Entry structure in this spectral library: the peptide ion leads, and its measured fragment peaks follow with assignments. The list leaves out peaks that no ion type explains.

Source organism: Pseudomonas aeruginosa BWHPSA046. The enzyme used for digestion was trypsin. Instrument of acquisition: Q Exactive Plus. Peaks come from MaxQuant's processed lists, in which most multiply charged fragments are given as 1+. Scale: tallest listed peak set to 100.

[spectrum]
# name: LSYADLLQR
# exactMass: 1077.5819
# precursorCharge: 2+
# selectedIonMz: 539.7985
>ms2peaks
84.045 (6%)[immonium Q-NH3]  86.097 (100%)[immonium L/I]  101.071 (8%)[immonium Q]  136.076 (69%)[immonium Y]
173.128 (17%)[a2]  175.119 (16%)[y1]  201.123 (18%)[b2]  207.113 (9%)[int. YA-CO]
223.107 (7%)[int. SY-CO]  235.108 (5%)[int. YA]  251.103 (5%)[int. SY]  346.176 (6%)[b3-H2O]
416.260 (7%)[y3]  529.344 (21%)[y4]  644.372 (35%)[y5]  715.410 (39%)[y6]
878.473 (45%)[y7]  965.506 (34%)[y8]
How sure: 99%

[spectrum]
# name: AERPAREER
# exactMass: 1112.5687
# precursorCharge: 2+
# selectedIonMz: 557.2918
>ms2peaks
157.108 (1%)[y1-H2O]  175.119 (7%)[y1]  304.161 (3%)[y2]  357.187 (2%)[b3]
548.286 (9%)[precursor-H2O^2]  681.378 (2%)[b6]  757.395 (2%)[y6]  810.419 (2%)[b7]
913.495 (3%)[y7]  939.462 (6%)[b8]  1113.575 (100%)[precursor]
How sure: 99%

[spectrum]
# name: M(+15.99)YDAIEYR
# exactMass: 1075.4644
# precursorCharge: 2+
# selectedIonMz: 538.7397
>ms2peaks
86.097 (48%)[immonium L/I]  136.076 (23%)[immonium Y]  175.119 (36%)[y1]  247.108 (11%)[b2-CH4SO]
283.111 (70%)[a2]  311.105 (22%)[b2]  338.182 (61%)[y2]  362.137 (12%)[b3-CH4SO]
426.133 (14%)[b3]  467.225 (44%)[y3]  580.312 (39%)[y4]  651.345 (70%)[y5]
766.372 (100%)[y6]  929.434 (31%)[y7]
How sure: 99%

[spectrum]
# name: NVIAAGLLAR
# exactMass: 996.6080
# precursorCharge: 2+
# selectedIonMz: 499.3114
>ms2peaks
72.081 (21%)[immonium V]  86.097 (51%)[immonium L/I]  157.134 (5%)[int. IA-CO]  158.092 (4%)[y1-NH3]
175.119 (19%)[y1]  185.128 (6%)[int. IA]  186.123 (95%)[a2]  214.118 (60%)[b2]
327.201 (16%)[b3]  529.345 (64%)[y5]  600.381 (33%)[y6]  671.418 (80%)[y7]
784.502 (100%)[y8]
How sure: 98%